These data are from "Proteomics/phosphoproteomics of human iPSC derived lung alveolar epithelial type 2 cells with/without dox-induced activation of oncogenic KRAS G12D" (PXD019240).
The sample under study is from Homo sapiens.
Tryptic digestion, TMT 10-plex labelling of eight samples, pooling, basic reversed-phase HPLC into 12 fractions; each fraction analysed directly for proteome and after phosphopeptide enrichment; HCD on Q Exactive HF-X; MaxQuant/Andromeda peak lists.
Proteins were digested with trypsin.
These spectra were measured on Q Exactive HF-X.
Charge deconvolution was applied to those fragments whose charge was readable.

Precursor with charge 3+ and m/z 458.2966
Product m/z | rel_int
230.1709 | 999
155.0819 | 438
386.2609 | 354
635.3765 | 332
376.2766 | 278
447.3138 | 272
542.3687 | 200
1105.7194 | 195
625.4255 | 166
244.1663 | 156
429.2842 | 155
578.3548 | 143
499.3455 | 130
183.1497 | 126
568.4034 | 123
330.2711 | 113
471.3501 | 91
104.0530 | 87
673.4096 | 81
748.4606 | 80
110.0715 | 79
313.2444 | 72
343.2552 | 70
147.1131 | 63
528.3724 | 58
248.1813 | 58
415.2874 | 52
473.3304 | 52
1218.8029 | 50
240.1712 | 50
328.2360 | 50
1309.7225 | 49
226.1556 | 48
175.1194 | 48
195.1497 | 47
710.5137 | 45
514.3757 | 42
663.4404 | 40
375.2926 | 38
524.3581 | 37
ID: GPIK(tmt)LGMAK(tmt) 99%
Elemental formula: C57[13C]8H115N13[15N]2O14S | Explained intensity: 59% | Cleavages seen: 7 of 8 | Source protein: Cytoplasmic dynein 1 intermediate chain 2 (DYNC1I2, Q13409) | Order taken from the database: G1-P2
Ion assignments: M immonium (104.05) | b2 (155.08) | tag ion (230.17) | a3 (240.17) | y1 (376.28) | y2 (447.31) | int. K(tmt)LG (528.37) | int. PIK(tmt) (568.40) | y3 (578.35) | b4 (625.43) | y4 (635.38) | y5 (748.46) | y6 (1105.72) | y7 (1218.80)